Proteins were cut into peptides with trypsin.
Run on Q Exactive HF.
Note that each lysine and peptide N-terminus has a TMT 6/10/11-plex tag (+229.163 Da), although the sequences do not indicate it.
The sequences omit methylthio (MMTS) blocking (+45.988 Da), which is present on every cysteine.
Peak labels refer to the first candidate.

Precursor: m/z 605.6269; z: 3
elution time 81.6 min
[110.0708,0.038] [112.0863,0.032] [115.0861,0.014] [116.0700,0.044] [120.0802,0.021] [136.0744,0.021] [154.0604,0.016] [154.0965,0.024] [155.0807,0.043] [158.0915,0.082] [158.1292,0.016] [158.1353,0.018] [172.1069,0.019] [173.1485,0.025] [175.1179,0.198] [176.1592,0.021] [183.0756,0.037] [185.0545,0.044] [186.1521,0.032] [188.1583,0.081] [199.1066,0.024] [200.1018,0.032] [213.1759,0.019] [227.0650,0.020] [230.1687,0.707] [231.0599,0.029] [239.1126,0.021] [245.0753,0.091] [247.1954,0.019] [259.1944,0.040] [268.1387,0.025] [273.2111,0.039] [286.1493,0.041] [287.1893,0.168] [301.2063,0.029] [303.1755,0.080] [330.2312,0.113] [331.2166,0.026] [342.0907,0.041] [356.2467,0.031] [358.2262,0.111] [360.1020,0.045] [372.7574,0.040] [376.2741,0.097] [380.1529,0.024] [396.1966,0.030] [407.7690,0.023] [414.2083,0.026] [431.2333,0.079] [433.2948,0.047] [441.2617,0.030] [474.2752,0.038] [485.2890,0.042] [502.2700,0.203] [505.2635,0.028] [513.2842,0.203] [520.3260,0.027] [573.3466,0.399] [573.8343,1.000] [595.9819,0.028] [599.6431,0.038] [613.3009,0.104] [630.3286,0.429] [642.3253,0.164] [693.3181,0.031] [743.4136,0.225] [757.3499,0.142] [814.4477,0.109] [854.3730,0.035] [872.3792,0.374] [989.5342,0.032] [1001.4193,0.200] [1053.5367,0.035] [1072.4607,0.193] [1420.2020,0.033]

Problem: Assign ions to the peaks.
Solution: 175.1179 y1, 303.1755 y2, 431.2333 y3, 502.2700 y4, 630.3286 y5, 743.4136 y6, 814.4477 y7, 287.1893 b1, 513.2842 b3, 642.3253 b4, 757.3499 b5, 872.3792 b6, 1001.4193 b7, 1072.4607 b8, 158.0915 y1-NH3, 286.1493 y2-NH3, 414.2083 y3-NH3, 613.3009 y5-NH3, 854.3730 b6-H2O, 259.1944 a1, 356.2467 a2, 485.2890 a3, 172.1069 internal QA-CO, 200.1018 internal QA, 227.0650 internal ED-H2O, 231.0599 internal DD, 245.0753 internal ED, 342.0907 internal EDD-H2O, 360.1020 internal EDD, 112.0863 immonium R-NH3, 230.1687 tag ion

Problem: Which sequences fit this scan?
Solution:
1) GPEEDDEAIQAQQR | confident

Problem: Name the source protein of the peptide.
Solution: Evolutionarily conserved signaling intermediate in Toll pathway, mitochondrial (Ecsit, Q5XIC2, Rattus norvegicus), residues 417 to 430 (other genes whose proteins hold it: 1).

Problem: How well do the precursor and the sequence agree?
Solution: The expected m/z is 605.6288, making the error -3.1 ppm.

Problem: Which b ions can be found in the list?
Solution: b1, b3, b4, b5, b6, b7 and b8.

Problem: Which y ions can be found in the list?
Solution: y1, y2, y3, y4, y5, y6 and y7.